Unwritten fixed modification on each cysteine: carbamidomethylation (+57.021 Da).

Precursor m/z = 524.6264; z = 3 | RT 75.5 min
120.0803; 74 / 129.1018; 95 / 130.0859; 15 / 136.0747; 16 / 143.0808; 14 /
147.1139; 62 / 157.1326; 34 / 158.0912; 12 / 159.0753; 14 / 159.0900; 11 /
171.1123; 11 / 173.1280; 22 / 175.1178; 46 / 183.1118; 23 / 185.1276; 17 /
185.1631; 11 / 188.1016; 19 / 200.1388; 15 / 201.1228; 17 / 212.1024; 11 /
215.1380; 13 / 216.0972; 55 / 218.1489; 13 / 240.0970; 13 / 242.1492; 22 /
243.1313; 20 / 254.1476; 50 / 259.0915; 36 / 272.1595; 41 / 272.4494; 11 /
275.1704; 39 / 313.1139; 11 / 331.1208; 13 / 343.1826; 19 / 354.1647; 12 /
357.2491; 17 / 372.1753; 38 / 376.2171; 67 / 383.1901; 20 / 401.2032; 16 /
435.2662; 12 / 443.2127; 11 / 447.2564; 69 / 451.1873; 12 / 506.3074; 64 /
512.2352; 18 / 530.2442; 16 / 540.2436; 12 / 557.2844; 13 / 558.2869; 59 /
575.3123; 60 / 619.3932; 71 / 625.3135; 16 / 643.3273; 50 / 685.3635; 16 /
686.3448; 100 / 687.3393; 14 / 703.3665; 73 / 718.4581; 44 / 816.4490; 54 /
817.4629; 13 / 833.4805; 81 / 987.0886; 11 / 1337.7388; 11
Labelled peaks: {"y1 +K": 147.1139, "y2 +A": 218.1489, "y3 +G": 275.1704, "y4 +T": 376.2171, "y5 +A": 447.2564, "y6 +Q": 575.3123, "y7 +Q": 703.3665, "y8 +L": 816.4490, "b2 +LS": 201.1228, "b3 +A": 272.1595, "b6 +IEE": 643.3273, "y1-H2O": 129.1018, "y1-NH3": 130.0859, "y2-H2O": 200.1388, "y6-NH3": 558.2869, "y7-H2O": 685.3635, "y7-NH3": 686.3448, "y7-H2O^2": 343.1826, "b2-H2O": 183.1118, "b3-H2O": 254.1476, "b6-H2O": 625.3135, "a2": 173.1280, "int AI-CO": 157.1326, "int SA": 159.0753, "int AI": 185.1276, "int IE-CO": 215.1380, "int LQ": 242.1492, "int IE": 243.1313, "int EE": 259.0915, "int IEE-H2O": 354.1647, "int IEE": 372.1753, "int SAIE": 401.2032, "int AIEE": 443.2127}
Candidate: LSAIEELLQQATGAK (0.99)
Mods: none; Theoretical neutral mass: 1570.8566 Da; Error: +0.5 ppm; Cleavages seen: 11 of 14; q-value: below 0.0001; Observed mass: 1570.857 Da; Stretches of unproven order: L1-S2, I4-E6

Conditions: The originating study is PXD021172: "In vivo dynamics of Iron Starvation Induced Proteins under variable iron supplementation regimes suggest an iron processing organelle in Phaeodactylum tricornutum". Sample: Phaeodactylum tricornutum. Sample details: material: cells. Digestion was done with trypsin. Acquired on Q Exactive Plus.